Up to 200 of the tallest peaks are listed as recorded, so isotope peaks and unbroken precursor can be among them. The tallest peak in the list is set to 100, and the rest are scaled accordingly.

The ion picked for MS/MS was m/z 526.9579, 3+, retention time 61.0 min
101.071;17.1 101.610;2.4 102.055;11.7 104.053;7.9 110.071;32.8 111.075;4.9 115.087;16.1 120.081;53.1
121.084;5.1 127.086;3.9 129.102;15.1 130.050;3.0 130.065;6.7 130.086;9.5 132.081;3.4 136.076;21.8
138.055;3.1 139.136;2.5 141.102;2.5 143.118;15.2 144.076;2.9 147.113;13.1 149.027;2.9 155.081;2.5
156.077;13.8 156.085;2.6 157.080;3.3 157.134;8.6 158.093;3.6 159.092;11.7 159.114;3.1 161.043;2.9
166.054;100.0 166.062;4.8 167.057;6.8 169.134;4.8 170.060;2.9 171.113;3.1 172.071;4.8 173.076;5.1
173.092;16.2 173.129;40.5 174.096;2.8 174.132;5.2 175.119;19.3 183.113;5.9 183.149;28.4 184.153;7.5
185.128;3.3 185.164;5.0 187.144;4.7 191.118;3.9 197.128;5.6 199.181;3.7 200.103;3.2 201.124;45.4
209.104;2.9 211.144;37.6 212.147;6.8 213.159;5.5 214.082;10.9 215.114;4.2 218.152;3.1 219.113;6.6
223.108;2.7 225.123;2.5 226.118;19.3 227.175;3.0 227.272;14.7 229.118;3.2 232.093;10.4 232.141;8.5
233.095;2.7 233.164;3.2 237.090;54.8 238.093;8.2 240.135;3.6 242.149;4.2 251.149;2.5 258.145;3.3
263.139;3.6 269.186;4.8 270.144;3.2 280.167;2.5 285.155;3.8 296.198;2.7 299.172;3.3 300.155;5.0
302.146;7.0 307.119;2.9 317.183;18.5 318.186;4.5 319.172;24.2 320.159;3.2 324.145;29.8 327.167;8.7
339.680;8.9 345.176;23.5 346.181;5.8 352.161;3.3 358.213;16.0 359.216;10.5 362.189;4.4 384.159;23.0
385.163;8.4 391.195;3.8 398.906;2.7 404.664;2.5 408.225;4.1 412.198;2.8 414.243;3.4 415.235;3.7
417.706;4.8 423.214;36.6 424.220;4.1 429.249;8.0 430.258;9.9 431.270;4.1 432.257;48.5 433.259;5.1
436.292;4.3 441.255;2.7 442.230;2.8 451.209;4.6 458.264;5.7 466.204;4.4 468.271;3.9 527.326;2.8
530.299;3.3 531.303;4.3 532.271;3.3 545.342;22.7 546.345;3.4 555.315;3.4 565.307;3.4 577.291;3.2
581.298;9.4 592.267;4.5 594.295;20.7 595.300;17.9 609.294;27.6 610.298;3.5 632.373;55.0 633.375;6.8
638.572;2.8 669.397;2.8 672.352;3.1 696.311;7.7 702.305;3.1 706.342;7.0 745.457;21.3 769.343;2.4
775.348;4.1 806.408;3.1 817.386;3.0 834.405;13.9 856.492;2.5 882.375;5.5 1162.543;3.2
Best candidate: WHVWPQLSILSGR - 99%
PTMs: none
Formula: C75H111N21O17
Theoretical neutral mass: 1577.8467 Da
Error: +3.3 ppm
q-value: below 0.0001
Measured neutral mass: 1577.852 Da
Order not fixed by the main ion series: W1-H2
Peak identities:
* 175.119 = y1 +R
* 232.141 = y2 +G
* 319.172 = y3 +S
* 432.257 = y4 +L
* 545.342 = y5 +I
* 632.373 = y6 +S
* 745.457 = y7 +L
* 324.145 = b2 +WH
* 423.214 = b3 +V
* 609.294 = b4 +W
* 706.342 = b5 +P
* 834.405 = b6 +Q
* 417.706 = b6^2
* 158.093 = y1-NH3
* 215.114 = y2-NH3
* 302.146 = y3-NH3
* 414.243 = y4-H2O
* 415.235 = y4-NH3
* 856.492 = y8-NH3
* 817.386 = b6-NH3
* 581.298 = a4
* 806.408 = a6
* 240.135 = int LSG-H2O
* 258.145 = int LSG
* 412.198 = int WPQ
* 101.071 = Q immonium
* 110.071 = H immonium
* 159.092 = W immonium
* 111.075 = H immonium M+1
* 424.220 = b3 M+1
* 433.259 = y4 M+1
* 546.345 = y5 M+1
* 610.298 = b4 M+1
* 633.375 = y6 M+1

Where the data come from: The proteins had been digested by trypsin. Dissociation method: HCD.